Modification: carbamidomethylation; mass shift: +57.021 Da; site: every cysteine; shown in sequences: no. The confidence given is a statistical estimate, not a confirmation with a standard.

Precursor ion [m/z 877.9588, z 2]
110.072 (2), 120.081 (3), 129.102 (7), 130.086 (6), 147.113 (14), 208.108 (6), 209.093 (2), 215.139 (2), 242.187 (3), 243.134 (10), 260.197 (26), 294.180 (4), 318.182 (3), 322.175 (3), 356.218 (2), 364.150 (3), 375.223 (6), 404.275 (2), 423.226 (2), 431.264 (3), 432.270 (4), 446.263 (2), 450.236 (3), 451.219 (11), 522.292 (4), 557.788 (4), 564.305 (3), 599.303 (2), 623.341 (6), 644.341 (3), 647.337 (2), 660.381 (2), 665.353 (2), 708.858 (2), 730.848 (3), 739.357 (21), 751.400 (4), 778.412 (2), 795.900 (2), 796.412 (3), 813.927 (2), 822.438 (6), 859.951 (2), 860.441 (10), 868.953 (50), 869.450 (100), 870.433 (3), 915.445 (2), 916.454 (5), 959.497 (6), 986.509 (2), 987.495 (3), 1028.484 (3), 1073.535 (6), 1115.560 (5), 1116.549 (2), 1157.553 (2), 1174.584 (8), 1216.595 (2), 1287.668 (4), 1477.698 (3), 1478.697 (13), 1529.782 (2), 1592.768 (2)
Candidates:
#1 QPLELTNHAQTFDIK [99%]
Modifications: none
Formula: C78H123N21O25
Theoretical neutral mass: 1753.8999 Da
Share of listed intensity explained: 88%
Bonds covered: 14 of 14
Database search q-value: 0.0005
Taxon: Burkholderia thailandensis
Precursor neutral mass: 1753.903 Da
Fragment matches:
110.072  immonium H
120.081  immonium F
129.102  y1-H2O
130.086  y1-NH3
147.113  y1
208.108  b2-H2O
209.093  b2-NH3
215.139  internal LT
242.187  y2-H2O
243.134  internal LE
260.197  y2
322.175  b3-NH3
356.218  internal LEL
364.150  internal TFD
375.223  y3
450.236  b4-H2O
451.219  b4-NH3
522.292  y4
557.788  b10-H2O^2+
564.305  b5-NH3
623.341  y5
644.341  y11^2+
665.353  b6-NH3
708.858  y12^2+
739.357  b13-H2O^2+
751.400  y6
778.412  b7-H2O
795.900  b14-H2O^2+
796.412  b7
813.927  y14^2+
822.438  y7
868.953  p-H2O^2+
869.450  p-NH3^2+
916.454  b8-NH3
959.497  y8
986.509  b9-H2O
987.495  b9-NH3
1073.535  y9
1115.560  b10-NH3
1157.553  y10-NH3
1174.584  y10
1216.595  b11-NH3
1287.668  y11
1477.698  b13-H2O
1478.697  b13-NH3
1529.782  y13

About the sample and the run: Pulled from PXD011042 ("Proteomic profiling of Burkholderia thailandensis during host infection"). The study covers Homo sapiens and Burkholderia thailandensis. Experimental condition: extract: total lysate (input); fraction: gel band 9. Proteolysis was carried out with trypsin. For these measurements the instrument was Q Exactive.